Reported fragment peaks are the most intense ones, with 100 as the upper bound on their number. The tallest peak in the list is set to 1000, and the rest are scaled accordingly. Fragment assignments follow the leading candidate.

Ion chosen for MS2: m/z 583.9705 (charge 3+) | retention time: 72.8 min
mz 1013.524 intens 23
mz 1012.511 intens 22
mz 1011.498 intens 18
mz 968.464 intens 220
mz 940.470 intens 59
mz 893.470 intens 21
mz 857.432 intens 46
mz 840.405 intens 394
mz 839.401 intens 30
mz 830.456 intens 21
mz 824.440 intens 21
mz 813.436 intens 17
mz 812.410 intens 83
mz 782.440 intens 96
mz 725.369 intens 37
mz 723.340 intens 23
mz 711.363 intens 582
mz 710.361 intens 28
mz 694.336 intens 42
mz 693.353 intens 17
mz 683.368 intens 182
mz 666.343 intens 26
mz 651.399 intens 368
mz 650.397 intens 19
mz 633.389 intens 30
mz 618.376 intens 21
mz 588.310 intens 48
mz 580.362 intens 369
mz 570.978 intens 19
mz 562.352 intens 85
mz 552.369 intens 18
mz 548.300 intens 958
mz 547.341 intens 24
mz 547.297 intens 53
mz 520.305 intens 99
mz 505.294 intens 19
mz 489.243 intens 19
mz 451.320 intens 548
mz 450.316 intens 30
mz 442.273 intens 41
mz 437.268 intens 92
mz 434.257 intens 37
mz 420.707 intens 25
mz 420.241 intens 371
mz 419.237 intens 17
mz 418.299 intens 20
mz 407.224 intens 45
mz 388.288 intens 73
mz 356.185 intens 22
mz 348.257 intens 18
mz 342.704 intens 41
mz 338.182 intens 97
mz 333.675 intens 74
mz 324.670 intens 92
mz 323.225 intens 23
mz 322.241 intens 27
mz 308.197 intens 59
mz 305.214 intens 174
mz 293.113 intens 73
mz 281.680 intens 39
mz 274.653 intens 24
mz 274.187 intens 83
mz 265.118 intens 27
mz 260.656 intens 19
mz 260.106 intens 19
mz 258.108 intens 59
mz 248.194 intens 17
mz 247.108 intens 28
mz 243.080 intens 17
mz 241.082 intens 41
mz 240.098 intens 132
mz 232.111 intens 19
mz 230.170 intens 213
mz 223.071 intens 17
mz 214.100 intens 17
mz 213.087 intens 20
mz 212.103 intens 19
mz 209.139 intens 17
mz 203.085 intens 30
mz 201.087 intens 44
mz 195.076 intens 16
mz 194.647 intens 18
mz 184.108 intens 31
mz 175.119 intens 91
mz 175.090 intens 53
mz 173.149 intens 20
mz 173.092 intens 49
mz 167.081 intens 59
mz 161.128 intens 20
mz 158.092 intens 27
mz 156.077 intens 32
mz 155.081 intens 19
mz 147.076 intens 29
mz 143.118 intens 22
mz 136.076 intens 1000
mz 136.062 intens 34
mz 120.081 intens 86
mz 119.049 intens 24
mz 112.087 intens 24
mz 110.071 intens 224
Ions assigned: {"136.08": "immonium Y", "548.30": "b2", "711.36": "b3", "451.32": "y1", "840.41": "b4", "420.24": "b1", "580.36": "y2", "651.40": "y3", "968.46": "b5", "683.37": "a3", "305.21": "intact tag", "240.10": "int EQ-H2O", "520.31": "a2", "782.44": "y4", "562.35": "y2-H2O", "812.41": "a4", "293.11": "int YE", "940.47": "a5", "258.11": "int EQ", "175.09": "int MA-CO", "173.09": "int AE-CO", "201.09": "int AE", "694.34": "b3-NH3", "281.68": "y2-H2O^2+", "203.09": "int MA", "633.39": "y3-H2O", "265.12": "int YE-CO", "893.47": "y5-NH3", "260.11": "int QM", "232.11": "int QM-CO", "693.35": "b3-H2O"}
Candidates, best first: {"(+304.21)-DQYEQMAEK(+304.21)": "almost certain"}
Elemental formula: C63[13C]14H122N14[15N]4O25S
Calculated mass: 1748.8900 Da
Precursor error: -0.2 ppm
Protein: Keratin, type I cytoskeletal 16 (KRT16, P08779)
Protein positions: 291-299
Order not fixed by the main ion series: none
Probable second peptide in the scan: (+304.21)-HLEEIVHVEQGR, 3+, precursor 583.99. Ions: y1 175.12, y4 489.24, y5 588.31, y6 725.37, y7 824.44

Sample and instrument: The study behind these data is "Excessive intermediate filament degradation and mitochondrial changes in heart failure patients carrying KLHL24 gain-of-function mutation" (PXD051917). The sample derives from Homo sapiens. Cleaved with trypsin. For these measurements the instrument was Orbitrap Exploris 480 and fragmentation was done by HCD.